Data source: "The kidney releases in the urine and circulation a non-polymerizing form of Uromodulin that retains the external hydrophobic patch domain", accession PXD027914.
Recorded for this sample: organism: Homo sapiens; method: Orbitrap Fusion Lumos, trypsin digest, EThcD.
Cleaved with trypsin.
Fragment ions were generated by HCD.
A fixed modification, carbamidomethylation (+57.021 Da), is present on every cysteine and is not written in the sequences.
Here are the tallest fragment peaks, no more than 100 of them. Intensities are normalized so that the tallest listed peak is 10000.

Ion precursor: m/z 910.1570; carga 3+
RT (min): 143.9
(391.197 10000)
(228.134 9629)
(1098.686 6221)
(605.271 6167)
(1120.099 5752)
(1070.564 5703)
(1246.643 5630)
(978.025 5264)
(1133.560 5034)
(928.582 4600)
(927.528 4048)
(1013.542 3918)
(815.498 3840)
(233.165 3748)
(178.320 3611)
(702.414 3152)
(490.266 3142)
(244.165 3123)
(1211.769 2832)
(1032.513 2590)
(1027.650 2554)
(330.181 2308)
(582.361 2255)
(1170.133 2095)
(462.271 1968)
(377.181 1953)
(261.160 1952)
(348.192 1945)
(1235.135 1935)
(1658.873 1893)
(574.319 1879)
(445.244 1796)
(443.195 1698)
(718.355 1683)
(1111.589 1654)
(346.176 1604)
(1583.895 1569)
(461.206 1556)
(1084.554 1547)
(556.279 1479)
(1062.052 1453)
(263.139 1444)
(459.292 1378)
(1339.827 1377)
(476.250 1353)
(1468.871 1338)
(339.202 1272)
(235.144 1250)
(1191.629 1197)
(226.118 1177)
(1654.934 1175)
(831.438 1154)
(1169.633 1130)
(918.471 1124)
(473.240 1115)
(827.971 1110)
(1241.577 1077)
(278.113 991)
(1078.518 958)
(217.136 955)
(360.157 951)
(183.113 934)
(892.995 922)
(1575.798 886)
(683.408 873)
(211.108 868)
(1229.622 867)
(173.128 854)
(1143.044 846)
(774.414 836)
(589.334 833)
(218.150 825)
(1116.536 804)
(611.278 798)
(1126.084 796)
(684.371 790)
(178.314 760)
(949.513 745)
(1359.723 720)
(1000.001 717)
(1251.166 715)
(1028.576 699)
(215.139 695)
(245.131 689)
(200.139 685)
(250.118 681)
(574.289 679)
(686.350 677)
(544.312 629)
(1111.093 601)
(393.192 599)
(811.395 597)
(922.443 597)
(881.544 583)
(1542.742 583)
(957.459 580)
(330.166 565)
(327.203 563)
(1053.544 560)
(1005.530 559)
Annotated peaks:
y2 +AK	218.150
y4 +QL	459.292
y5 +D	574.319
y6 +K	702.414
y7 +I	815.498
y8 +I	928.582
y9 +V	1027.650
y10 +A	1098.686
y11 +I	1211.769
y12 +Q	1339.827
y13 +E	1468.871
y14 +D	1583.895
y15 +A	1654.934
y15²⁺	827.971
y17²⁺ +NE	949.513
y18²⁺ +G	978.025
y19²⁺ +A	1013.542
y20²⁺ +N	1070.564
y21²⁺ +V	1120.099
y22²⁺ +V	1169.633
y23²⁺ +Y	1251.166
b2 +LN	228.134
b3 +Y	391.197
b4 +V	490.266
b5 +V	589.334
b7 +NA	774.414
b8 +G	831.438
y20-NH3²⁺	1062.052
y21-H2O²⁺	1111.093
y21-NH3²⁺	1111.589
b2-NH3	211.108
b4-NH3	473.240
b6-NH3	686.350
a2	200.139
a4	462.271
int YV-CO	235.144
int NY-CO	250.118
int YV	263.139
int NY	278.113
int NYV	377.181
int NYVV	476.250
y22²⁺ 13C	1170.133
Interpretation: LNYVVNAGNEADEQIAVIIKDQLAK (99%)
Modified residues: none
Precursor mass error: +1.8 ppm
Matched intensity: 54%
Bonds covered: 20 of 24
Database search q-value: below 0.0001
Probably co-isolated: LFSITGLDSHPELQYTPFTPQIPK, charge 3, m/z 910.48; its peaks: y2 244.165, b2 261.160, b3 348.192, y5 582.361, y6 683.408, y8 927.528, y9 1028.576, y14 1658.873